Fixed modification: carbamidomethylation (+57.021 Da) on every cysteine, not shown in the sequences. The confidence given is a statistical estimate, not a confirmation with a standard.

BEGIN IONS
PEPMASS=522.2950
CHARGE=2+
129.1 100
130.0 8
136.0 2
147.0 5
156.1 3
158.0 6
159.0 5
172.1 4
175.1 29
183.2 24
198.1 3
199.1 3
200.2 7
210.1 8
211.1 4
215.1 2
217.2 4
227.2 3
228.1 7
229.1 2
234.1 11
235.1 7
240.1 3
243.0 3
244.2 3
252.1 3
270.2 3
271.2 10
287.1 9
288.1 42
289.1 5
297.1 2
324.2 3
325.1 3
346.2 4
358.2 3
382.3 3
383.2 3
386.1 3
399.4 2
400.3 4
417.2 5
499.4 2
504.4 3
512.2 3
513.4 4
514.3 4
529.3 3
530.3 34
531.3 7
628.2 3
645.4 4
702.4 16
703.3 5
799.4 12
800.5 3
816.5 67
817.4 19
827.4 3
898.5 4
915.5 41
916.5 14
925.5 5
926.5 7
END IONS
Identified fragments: 175.1 = y1, 288.1 = y2, 417.2 = y3, 530.3 = y4, 645.4 = y5, 702.4 = y6, 816.5 = y7, 915.5 = y8, 228.1 = b2, 271.2 = y2-17, 799.4 = y7-17, 898.5 = y8-17, 210.1 = b2-18, 324.2 = b3-18, 382.3 = b4-17, 200.2 = a2, 531.3 = y4 13C, 703.3 = y6 13C, 800.5 = y7-17 13C, 817.4 = y7 13C, 916.5 = y8 13C
Assignment: KVNGDIEIR [99%]
Elemental formula: C44H78N14O15; Theoretical neutral mass: 1042.5771 Da; Mass error: -1.6 ppm; Explained intensity: 54%; Backbone bonds with an ion: 8 of 8; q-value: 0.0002; From protein: Synapsin-3 (Syn3, O70441); Protein positions: 112-120; Measured neutral mass: 1042.575 Da; Residues the ladder does not order: none

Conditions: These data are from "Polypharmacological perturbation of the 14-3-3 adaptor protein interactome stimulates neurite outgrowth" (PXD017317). The sample comes from Rattus norvegicus. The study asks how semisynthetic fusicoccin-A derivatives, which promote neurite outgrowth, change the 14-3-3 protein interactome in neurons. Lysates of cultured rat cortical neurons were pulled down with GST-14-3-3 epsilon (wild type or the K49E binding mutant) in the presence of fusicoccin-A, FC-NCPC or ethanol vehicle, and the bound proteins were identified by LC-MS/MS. Recorded for this sample: material: cortical neuron lysate; time: 7 days in vitro; extract: GST-14-3-3 epsilon pull-down. Digestion protease: trypsin. The peptides were measured on Orbitrap Fusion. Fragments were measured at unit resolution, so match them within 0.5 m/z.